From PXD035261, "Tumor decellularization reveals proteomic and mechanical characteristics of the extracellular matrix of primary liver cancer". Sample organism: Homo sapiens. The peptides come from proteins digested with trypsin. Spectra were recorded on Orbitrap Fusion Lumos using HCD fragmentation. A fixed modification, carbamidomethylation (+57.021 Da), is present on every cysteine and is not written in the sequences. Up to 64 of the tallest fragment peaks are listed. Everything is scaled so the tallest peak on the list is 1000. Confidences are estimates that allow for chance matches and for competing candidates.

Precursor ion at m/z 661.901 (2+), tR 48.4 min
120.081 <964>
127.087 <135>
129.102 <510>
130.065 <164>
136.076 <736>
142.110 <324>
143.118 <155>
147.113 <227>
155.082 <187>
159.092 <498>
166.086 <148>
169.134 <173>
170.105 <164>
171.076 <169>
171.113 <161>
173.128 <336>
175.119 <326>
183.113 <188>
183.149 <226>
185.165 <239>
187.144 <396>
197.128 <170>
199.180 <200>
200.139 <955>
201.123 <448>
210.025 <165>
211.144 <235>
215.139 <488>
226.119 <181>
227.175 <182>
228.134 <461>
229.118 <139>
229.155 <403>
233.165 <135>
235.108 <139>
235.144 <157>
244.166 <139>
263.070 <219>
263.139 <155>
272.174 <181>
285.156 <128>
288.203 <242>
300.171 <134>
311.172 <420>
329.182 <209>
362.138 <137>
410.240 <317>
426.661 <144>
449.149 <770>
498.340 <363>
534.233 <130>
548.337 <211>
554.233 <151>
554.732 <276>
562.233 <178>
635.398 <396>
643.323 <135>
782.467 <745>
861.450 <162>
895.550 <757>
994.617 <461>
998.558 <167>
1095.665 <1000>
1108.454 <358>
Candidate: NITVIFHPLLR
Estimated confidence: 0.99
Alternative assignments: none close
Modifications: none
Elemental formula: C63H103N17O14
Theoretical neutral mass: 1321.7870 Da
Explained intensity: 40%
Protein: Exocyst complex component 4 (EXOC4, Q96A65)
Residues: 495-505
Measured neutral mass: 1321.787 Da
Fragment ions: 120.081 is immonium F | 175.119 is y1 | 200.139 is a2 | 228.134 is b2 | 288.203 is y2 | 311.172 is b3-18 | 329.182 is b3 | 410.240 is b4-18 | 498.340 is y4 | 548.337 is y9(2+) | 635.398 is y5 | 782.467 is y6 | 895.550 is y7 | 994.617 is y8 | 1095.665 is y9